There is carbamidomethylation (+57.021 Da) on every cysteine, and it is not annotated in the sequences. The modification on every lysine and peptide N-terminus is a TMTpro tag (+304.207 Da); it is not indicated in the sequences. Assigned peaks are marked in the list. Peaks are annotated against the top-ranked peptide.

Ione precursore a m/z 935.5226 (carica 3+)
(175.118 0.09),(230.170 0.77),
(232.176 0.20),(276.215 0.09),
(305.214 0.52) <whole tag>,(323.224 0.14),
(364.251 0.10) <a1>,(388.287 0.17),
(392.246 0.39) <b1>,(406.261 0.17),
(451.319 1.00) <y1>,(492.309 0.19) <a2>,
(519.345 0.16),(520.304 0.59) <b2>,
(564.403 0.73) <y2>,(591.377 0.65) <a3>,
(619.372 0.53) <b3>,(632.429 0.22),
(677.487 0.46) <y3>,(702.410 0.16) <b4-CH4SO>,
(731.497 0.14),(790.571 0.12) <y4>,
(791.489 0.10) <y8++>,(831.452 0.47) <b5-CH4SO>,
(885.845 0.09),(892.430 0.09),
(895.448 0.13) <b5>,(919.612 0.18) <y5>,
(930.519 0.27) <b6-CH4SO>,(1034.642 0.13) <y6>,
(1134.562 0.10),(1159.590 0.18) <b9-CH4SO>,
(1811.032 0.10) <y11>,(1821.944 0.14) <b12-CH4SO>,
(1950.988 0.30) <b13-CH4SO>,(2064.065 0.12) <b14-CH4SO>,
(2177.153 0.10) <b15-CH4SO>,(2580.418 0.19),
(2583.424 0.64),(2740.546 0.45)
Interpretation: SQVM[+15.9949]EVGGDKDDEIILK
Confidence: 99%
Mods: oxidation on M4 | Calculated mass: 2803.5459 Da | Precursor mass error: +0.0 ppm | Backbone bonds with an ion: 12 of 16 | Source protein: MKI67 FHA domain-interacting nucleolar phosphoprotein (Nifk, Q91VE6) | Organism: Mus musculus | Measured neutral mass: 2803.546 Da | Residues whose order the peaks leave open: M4-E5, G7-D9, K10-D11

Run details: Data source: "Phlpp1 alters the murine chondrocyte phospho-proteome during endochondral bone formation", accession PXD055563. The biological source of the sample is Mus musculus. The sample: material: chondrocytes; extract: total protein (unenriched); fraction: 09. Digest: trypsin. These spectra were measured on Orbitrap Fusion Lumos.